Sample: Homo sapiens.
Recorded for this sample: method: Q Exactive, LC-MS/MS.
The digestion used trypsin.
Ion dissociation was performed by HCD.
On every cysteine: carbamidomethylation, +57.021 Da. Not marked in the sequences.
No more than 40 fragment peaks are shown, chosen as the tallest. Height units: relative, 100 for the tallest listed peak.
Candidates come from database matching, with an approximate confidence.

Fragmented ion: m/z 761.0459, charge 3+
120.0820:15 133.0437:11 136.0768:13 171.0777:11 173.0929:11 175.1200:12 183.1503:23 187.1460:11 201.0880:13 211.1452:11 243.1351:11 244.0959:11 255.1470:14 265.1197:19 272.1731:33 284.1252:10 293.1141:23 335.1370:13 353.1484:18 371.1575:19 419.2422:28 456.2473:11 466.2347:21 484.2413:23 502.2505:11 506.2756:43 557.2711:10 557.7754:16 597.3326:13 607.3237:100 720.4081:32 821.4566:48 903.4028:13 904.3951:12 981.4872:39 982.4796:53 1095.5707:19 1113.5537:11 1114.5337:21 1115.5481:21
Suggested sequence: EATSILEENQ(+0.98)ALCTITSFPR (uncertain); EATSILEEN(+0.98)QALCTITSFPR (uncertain)
Organism: Homo sapiens
Observed mass: 2280.116 Da
Peak identities for the first candidate: 120.0820 = F immonium, 133.0437 = C(cam) immonium, 173.0929 = a2, 175.1200 = y1, 201.0880 = b2, 243.1351 = int(LE), 244.0959 = int(EN), 255.1470 = y2-NH3, 272.1731 = y2, 284.1252 = b3-H2O, 371.1575 = b4-H2O, 419.2422 = y3, 484.2413 = b5-H2O, 502.2505 = b5, 506.2756 = y4, 597.3326 = b6-H2O, 607.3237 = y5, 720.4081 = y6, 821.4566 = y7, 981.4872 = y8